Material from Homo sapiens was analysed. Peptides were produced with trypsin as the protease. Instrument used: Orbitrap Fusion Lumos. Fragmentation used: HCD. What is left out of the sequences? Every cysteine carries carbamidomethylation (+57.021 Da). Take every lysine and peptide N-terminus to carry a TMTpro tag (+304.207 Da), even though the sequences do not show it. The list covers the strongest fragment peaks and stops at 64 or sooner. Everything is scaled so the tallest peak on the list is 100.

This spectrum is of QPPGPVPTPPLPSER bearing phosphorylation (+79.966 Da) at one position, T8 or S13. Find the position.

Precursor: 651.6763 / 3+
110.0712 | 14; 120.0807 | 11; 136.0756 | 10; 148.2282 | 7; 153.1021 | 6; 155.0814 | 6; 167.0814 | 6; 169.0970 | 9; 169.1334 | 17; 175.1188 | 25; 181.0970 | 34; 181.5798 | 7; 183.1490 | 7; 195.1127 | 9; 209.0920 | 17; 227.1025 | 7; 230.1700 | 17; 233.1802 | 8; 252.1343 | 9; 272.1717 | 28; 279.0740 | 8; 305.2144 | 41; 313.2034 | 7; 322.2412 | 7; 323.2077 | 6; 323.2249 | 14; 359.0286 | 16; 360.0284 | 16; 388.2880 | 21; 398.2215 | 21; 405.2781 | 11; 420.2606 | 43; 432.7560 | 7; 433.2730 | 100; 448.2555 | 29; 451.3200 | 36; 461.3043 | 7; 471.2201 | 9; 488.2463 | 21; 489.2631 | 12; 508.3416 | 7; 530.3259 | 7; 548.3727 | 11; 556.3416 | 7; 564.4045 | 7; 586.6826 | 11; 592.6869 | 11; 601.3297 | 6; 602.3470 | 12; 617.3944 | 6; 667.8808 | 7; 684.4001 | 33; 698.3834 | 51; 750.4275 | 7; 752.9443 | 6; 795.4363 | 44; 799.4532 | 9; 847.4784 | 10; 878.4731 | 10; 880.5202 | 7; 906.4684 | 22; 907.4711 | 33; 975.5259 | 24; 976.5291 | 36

Modified at T8: QPPGPVPT(ph)PPLPSER. The observation of y7(2+) at 398.2215, y6 at 698.3834 and y7 at 795.4363 is consistent with T8 and inconsistent with S13.

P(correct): 99%
Fragment assignments: 175.1188: y1 | 252.1343: PPG internal | 305.2144: cleaved tag | 398.2215: y7(2+) | 405.2781: a1 | 433.2730: b1 | 448.2555: PPGPV internal | 471.2201: y4-NH3 | 488.2463: y4 | 530.3259: b2 | 601.3297: y5 | 684.4001: b4 | 698.3834: y6 | 795.4363: y7 | 878.4731: y8-H3PO4 | 880.5202: b6 | 975.5259: y9-H3PO4